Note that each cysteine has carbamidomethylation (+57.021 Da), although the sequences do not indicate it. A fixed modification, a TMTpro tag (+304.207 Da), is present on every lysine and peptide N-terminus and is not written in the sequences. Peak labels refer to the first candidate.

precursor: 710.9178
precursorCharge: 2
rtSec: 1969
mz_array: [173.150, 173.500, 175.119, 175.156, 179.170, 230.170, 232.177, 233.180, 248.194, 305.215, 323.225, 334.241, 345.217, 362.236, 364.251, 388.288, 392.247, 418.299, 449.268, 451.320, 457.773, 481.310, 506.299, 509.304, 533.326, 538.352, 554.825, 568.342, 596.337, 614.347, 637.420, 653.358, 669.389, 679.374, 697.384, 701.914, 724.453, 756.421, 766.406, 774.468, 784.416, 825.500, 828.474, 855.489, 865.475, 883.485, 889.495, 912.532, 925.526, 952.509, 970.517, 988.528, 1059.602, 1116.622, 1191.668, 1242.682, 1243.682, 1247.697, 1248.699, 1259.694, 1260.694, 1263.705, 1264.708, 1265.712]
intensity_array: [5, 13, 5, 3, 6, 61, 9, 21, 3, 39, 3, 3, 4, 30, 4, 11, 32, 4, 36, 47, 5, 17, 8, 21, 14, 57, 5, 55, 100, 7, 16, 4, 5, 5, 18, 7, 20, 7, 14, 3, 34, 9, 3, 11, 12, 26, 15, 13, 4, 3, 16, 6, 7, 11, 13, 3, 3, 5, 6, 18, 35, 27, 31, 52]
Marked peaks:
451.320 → y1 +K
538.352 → y2 +S
637.420 → y3 +V
724.453 → y4 +S
825.500 → y5 +T
912.532 → y6 +S
1059.602 → y7 +F
362.236 → b1 +G
509.304 → b2 +F
596.337 → b3 +S
697.384 → b4 +T
784.416 → b5 +S
883.485 → b6 +V
970.517 → b7 +S
679.374 → b4-H2O
766.406 → b5-H2O
865.475 → b6-H2O
952.509 → b7-H2O
334.241 → a1
481.310 → a2
568.342 → a3
669.389 → a4
756.421 → a5
855.489 → a6
701.914 → p-H2O^2
305.215 → whole tag
Ranking: {"GFSTSVSK": 0.99}
Mods: only the fixed ones
Chemical formula: C51[13C]14H107N11[15N]4O19
Calculated mass: 1419.8219 Da
Error: -0.6 ppm
Cleavages seen: 7 of 7
Measured neutral mass: 1419.821 Da
Order not shown by the fragments: none

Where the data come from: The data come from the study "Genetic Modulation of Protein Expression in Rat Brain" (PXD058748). Sample: Rattus norvegicus. Recorded for this sample: material: whole brain. Proteolysis was carried out with trypsin. MS/MS on Orbitrap Fusion, fragmentation by HCD.